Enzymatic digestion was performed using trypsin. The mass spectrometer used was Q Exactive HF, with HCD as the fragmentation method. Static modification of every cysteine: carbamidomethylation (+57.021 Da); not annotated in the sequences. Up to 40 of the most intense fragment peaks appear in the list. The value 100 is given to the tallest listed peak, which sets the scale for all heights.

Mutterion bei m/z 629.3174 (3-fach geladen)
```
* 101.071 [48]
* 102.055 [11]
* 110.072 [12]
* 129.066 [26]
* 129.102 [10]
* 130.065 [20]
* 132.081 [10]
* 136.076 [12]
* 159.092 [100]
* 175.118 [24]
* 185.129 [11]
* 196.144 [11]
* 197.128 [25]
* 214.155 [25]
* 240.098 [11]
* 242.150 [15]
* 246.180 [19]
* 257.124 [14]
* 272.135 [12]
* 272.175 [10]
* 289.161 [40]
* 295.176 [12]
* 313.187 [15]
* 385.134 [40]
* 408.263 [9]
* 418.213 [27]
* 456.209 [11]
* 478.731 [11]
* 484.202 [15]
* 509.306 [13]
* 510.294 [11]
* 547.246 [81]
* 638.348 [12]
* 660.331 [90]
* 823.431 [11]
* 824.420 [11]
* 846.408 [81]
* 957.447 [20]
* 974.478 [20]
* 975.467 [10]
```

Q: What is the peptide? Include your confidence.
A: QIALTEQGAQWLEENR (confidence 0.99)

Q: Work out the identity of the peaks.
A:
  159.092 W immonium
  660.331 y5
  846.408 y6
  547.246 y4
  101.071 a1
  289.161 y2
  129.066 int(GA)
  214.155 a2
  175.118 y1
  974.478 y7
  957.447 y7-NH3
  242.150 b2
  313.187 b3
  257.124 int(QGA)
  509.306 b5-H2O
  272.135 y2-NH3
  295.176 b3-H2O
  638.348 b6-H2O
  102.055 E immonium
  478.731 y7-H2O²⁺
  185.129 int(IA)
  823.431 b8-H2O
  510.294 b5-NH3
  824.420 b8-NH3
  408.263 b4-H2O

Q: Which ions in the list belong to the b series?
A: b2 and b3.

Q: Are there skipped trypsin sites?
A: Count: 0.

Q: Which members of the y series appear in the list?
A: y1, y2, y4, y5, y6 and y7.

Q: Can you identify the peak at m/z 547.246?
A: Identity of m/z 547.246: y4 - the last 4 residues (EENR), charge 1+.